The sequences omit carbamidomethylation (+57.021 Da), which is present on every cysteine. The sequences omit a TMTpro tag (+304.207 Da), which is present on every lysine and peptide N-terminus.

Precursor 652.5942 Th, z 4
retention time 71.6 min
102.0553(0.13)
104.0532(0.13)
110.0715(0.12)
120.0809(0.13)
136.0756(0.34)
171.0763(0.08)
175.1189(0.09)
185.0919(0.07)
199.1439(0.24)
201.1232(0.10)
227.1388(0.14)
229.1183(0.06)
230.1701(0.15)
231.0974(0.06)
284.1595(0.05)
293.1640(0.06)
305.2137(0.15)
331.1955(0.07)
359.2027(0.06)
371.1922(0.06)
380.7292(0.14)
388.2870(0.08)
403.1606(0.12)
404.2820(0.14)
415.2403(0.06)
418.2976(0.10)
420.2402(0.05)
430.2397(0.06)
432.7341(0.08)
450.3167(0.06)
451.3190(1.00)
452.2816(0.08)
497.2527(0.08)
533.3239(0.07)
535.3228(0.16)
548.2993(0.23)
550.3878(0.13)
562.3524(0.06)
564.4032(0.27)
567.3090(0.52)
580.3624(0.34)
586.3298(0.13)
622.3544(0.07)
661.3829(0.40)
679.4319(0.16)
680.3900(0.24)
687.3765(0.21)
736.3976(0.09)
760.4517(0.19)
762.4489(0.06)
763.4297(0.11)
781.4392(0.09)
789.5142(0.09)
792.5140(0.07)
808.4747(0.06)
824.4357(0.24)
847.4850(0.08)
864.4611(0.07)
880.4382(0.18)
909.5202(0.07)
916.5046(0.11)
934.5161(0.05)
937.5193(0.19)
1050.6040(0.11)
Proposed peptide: FDLTTSTSGDEVILHTGVAPSR (0.99)
PTMs: only the fixed ones
Precursor mass error: -1.4 ppm
Intensity explained: 29%
Peak annotations:
102.0553(0.13) imm(E)
104.0532(0.13) unknown
110.0715(0.12) imm(H)
120.0809(0.13) imm(F)
136.0756(0.34) unknown
171.0763(0.08) unknown
175.1189(0.09) y1
185.0919(0.07) unknown
199.1439(0.24) unknown
201.1232(0.10) unknown
227.1388(0.14) unknown
229.1183(0.06) unknown
230.1701(0.15) unknown
231.0974(0.06) unknown
284.1595(0.05) unknown
293.1640(0.06) unknown
305.2137(0.15) intact tag
331.1955(0.07) unknown
359.2027(0.06) y3
371.1922(0.06) unknown
380.7292(0.14) unknown
388.2870(0.08) unknown
403.1606(0.12) unknown
404.2820(0.14) unknown
415.2403(0.06) unknown
418.2976(0.10) unknown
420.2402(0.05) unknown
430.2397(0.06) y4
432.7341(0.08) unknown
450.3167(0.06) unknown
451.3190(1.00) unknown
452.2816(0.08) b1
497.2527(0.08) unknown
533.3239(0.07) unknown
535.3228(0.16) unknown
548.2993(0.23) unknown
550.3878(0.13) unknown
562.3524(0.06) unknown
564.4032(0.27) unknown
567.3090(0.52) b2
580.3624(0.34) unknown
586.3298(0.13) y6
622.3544(0.07) unknown
661.3829(0.40) unknown
679.4319(0.16) unknown
680.3900(0.24) b3
687.3765(0.21) y7
736.3976(0.09) unknown
760.4517(0.19) unknown
762.4489(0.06) unknown
763.4297(0.11) b4-18
781.4392(0.09) b4
789.5142(0.09) unknown
792.5140(0.07) unknown
808.4747(0.06) unknown
824.4357(0.24) y8
847.4850(0.08) unknown
864.4611(0.07) unknown
880.4382(0.18) unknown
909.5202(0.07) unknown
916.5046(0.11) unknown
934.5161(0.05) unknown
937.5193(0.19) y9
1050.6040(0.11) y10
Looks chimeric with: DQIVSSLTEVEK, 3+, precursor 652.71. Ions: 451.3190 [y1], 548.2993 [b2], 580.3624 [y2], 661.3829 [b3], 679.4319 [y3], 760.4517 [b4], 808.4747 [y4], 847.4850 [b5], 909.5202 [y5], 934.5161 [b6]

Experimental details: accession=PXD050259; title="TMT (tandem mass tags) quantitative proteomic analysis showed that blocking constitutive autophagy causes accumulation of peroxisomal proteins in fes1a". Sample from Arabidopsis thaliana. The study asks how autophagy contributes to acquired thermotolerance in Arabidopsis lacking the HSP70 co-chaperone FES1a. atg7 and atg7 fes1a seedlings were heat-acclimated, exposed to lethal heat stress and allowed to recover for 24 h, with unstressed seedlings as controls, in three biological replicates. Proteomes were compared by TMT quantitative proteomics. Conditions of this sample: material: seedlings; medium: MS solid medium. Protease used: trypsin. Fragmentation was carried out by HCD, with Q Exactive HF as the instrument.